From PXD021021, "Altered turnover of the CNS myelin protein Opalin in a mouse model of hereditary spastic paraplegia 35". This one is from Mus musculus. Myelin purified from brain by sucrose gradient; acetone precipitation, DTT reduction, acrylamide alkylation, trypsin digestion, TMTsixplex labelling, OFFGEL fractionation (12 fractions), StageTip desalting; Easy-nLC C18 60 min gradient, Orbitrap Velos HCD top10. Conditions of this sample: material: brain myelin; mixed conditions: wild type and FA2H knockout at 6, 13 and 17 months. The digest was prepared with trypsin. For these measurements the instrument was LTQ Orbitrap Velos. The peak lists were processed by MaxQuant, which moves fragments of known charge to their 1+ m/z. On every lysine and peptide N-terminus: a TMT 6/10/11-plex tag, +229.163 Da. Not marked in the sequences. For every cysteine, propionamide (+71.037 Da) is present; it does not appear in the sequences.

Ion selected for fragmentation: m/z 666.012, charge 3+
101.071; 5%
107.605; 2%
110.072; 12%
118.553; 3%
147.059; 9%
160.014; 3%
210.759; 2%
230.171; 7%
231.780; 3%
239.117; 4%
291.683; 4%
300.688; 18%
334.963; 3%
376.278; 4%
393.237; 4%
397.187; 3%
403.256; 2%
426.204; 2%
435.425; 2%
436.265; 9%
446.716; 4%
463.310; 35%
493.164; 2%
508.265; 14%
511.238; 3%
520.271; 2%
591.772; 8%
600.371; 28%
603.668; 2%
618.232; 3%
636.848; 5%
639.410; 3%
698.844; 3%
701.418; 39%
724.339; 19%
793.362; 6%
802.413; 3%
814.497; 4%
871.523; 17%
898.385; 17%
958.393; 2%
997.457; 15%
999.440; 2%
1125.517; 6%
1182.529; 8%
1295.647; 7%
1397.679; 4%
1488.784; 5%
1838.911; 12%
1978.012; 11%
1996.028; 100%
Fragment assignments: 376.278 y1 +K, 463.310 y2 +S, 600.371 y3 +H, 300.688 y3^2, 701.418 y4 +T, 814.497 y5 +L, 871.523 y6 +G, 436.265 y6^2, 636.848 y9^2 +CVQ, 1488.784 y11 +TD, 802.413 y12^2 +N[Deamidated], 393.237 b1 +Y, 508.265 b2 +N[Deamidated], 724.339 b4 +TD, 898.385 b5 +C, 997.457 b6 +V, 1125.517 b7 +Q, 1182.529 b8 +G, 291.683 y3-H2O^2, 1996.028 precursor, 239.117 internal TH, 101.071 imm Q, 110.072 imm H, 230.171 whole tag
Likeliest peptide: YN[Deamidated]TDCVQGLTHSK (99%)
PTMs: deamidation on N2
Chemical formula: C80[13C]8H140N20[15N]2O28S
Monoisotopic mass: 1995.0137 Da
Matched intensity: 78%
Bonds covered: 11 of 12
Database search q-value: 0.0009
Protein's organism: Mus musculus
Observed mass: 1995.014 Da
Order not shown by the fragments: T3-D4